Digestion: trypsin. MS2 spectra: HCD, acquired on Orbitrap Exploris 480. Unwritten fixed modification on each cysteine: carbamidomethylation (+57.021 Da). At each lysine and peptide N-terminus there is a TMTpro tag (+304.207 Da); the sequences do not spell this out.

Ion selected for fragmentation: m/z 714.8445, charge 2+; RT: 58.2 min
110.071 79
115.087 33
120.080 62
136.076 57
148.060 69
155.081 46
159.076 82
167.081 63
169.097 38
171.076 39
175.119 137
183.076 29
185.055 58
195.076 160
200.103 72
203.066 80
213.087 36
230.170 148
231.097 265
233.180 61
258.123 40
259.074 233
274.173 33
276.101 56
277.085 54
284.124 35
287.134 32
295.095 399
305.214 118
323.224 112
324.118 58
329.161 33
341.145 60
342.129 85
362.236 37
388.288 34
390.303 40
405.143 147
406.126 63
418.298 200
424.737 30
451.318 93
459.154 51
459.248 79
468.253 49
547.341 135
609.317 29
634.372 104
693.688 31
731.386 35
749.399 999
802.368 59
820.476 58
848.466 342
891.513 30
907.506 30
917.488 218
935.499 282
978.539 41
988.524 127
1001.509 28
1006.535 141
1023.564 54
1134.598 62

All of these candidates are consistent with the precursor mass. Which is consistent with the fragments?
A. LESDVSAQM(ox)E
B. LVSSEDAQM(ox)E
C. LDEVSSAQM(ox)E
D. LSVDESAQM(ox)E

(A)

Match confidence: 0.99
Fragment annotation:
mz,ion
148.06,y1
295.10,y2
418.30,b1
547.34,b2
634.37,b3
749.40,b4
848.47,b5
935.50,b6
1006.54,b7
1134.60,b8
231.10,y2-CH4SO
277.09,y2-H2O
405.14,y3-H2O
406.13,y3-NH3
731.39,b4-H2O
917.49,b6-H2O
988.52,b7-H2O
390.30,a1
820.48,a5
907.51,a6
978.54,a7
159.08,internal SA
185.06,internal SD-H2O
200.10,internal AQ
203.07,internal SD
276.10,internal QM(ox)
287.13,internal SAQ
305.21,intact tag